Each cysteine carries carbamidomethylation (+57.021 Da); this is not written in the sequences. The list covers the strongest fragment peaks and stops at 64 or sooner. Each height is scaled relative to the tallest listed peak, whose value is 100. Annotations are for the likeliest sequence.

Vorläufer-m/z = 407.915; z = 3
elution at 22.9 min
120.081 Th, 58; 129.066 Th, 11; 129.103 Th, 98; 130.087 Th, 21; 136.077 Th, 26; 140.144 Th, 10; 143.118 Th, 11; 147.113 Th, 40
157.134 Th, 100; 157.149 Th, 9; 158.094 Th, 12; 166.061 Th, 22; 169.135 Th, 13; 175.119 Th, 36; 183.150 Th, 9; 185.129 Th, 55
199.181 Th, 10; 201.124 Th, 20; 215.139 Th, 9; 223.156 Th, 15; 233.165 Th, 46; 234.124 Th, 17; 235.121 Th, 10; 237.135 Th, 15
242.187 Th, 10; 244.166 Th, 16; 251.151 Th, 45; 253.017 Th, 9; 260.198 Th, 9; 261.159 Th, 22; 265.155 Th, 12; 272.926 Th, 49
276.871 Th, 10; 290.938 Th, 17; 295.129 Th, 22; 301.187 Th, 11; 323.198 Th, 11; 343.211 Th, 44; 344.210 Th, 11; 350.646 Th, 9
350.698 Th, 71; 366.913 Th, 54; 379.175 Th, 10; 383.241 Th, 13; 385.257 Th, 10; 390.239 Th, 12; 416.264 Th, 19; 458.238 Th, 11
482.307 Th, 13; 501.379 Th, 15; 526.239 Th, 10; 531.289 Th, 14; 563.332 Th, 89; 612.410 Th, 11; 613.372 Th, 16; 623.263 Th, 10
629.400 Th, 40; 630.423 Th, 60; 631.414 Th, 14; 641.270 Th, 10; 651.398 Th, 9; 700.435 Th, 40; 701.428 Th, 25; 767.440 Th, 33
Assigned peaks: 175.12 y1, 343.21 y3, 458.24 y4, 767.44 y7, 129.07 b2, 158.09 y1-17
Best hit: AGVVKPVLDPAR, probable, 90%
Molecular formula: C55H96N16O15
Order taken from the database: A1-G2, V3-K5, P6-L8, P10-A11

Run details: The digest was prepared with trypsin. The fragmentation method was HCD, and the measurements were made on LTQ Orbitrap Elite.